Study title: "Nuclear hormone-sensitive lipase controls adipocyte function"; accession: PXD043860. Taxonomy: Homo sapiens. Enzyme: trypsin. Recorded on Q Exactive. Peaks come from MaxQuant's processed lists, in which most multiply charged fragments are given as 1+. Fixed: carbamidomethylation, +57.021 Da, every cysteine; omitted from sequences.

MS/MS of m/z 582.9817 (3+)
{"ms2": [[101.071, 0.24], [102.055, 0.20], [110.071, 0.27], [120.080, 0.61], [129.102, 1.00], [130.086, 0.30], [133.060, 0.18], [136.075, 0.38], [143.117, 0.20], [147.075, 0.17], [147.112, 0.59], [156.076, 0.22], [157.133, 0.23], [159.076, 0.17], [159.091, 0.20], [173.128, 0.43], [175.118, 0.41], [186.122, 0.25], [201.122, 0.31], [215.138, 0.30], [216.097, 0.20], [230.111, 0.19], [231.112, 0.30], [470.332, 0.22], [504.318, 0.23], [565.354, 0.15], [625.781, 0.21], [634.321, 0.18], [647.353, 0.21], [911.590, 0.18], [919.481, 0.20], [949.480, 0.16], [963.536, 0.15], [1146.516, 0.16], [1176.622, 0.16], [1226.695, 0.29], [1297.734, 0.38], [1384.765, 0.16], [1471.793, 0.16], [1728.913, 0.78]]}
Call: QFSSADEAALKEPIIK (prob. 90%)
PTMs: none; Calculated monoisotopic mass: 1745.9200 Da; Precursor mass error: +1.9 ppm; Explained intensity: 38%; Cleavages seen: 7 of 15; Precursor neutral mass: 1745.923 Da; Residues the ladder does not order: Q1-F2, D6-A8, A9-E12, P13-I15
Labelled peaks:
  129.102 y1-H2O
  120.080 imm(F)
  147.112 y1
  1297.734 y12
  130.086 y1-NH3
  1226.695 y11
  101.071 a1
  470.332 y4
  102.055 imm(E)
  911.590 y8
  1471.793 y14
  1384.765 y13